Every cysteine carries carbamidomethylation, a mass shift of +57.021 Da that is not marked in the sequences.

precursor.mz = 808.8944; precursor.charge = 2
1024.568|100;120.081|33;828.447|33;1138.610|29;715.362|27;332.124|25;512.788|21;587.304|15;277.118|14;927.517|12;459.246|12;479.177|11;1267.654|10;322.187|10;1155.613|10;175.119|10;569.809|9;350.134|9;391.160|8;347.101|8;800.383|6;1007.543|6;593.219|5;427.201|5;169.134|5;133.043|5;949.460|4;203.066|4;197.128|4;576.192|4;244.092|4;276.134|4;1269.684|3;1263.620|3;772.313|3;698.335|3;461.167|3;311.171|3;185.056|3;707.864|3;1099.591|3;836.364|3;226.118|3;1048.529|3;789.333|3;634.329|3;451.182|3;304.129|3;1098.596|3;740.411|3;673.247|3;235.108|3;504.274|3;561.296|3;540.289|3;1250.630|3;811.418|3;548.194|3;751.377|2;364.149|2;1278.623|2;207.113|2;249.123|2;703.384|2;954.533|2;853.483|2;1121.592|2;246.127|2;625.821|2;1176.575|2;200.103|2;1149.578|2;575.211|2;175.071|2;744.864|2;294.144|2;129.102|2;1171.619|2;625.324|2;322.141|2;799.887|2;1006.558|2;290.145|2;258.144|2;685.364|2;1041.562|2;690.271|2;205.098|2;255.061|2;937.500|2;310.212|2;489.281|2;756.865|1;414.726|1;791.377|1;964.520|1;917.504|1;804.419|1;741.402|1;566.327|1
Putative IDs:
- DSFENPVLQQHFR (confidence 0.99)
Monoisotopic mass: 1615.7743 Da
Matched intensity: 81%
Protein match: X-ray repair cross-complementing protein 6 (XRCC6, P12956)
Position in protein: 476-488
Taxon: Homo sapiens
Identified fragments:
120.081	imm. F
169.134	int PV-28
175.071	a2
175.119	y1
185.056	b2-18
197.128	int PV
203.066	b2
207.113	int SF-28
235.108	int SF
244.092	int EN
249.123	int FE-28
277.118	int FE
310.212	int PVL
311.171	int NPV
322.141	a3
322.187	y2
332.124	b3-18
350.134	b3
364.149	int SFE
391.160	int FEN
414.726	y6^2
451.182	a4
459.246	y3
461.167	b4-18
479.177	b4
504.274	y8-17^2
512.788	y8^2
561.296	y9-17^2
566.327	int PVLQQ
569.809	y9^2
575.211	b5-18
576.192	b5-17
587.304	y4
593.219	b5
625.324	y10-18^2
625.821	y10-17^2
634.329	y10^2
673.247	b6-17
690.271	b6
698.335	y5-17
703.384	int PVLQQH
707.864	y11^2
715.362	y5
751.377	y12^2
772.313	b7-17
799.887	precursor-18^2
800.383	precursor-17^2
811.418	y6-17
828.447	y6
927.517	y7
1007.543	y8-17
1024.568	y8
1121.592	y9-17
1138.610	y9
1250.630	y10-17
1267.654	y10

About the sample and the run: Source organism: Homo sapiens. Recorded for this sample: run type: fraction series; strain: Hep3B; material: cells; health: hepatocellular carcinoma; method: Q Exactive, data-dependent LC-MS/MS; fraction: fraction 6. Fragmentation was carried out by HCD.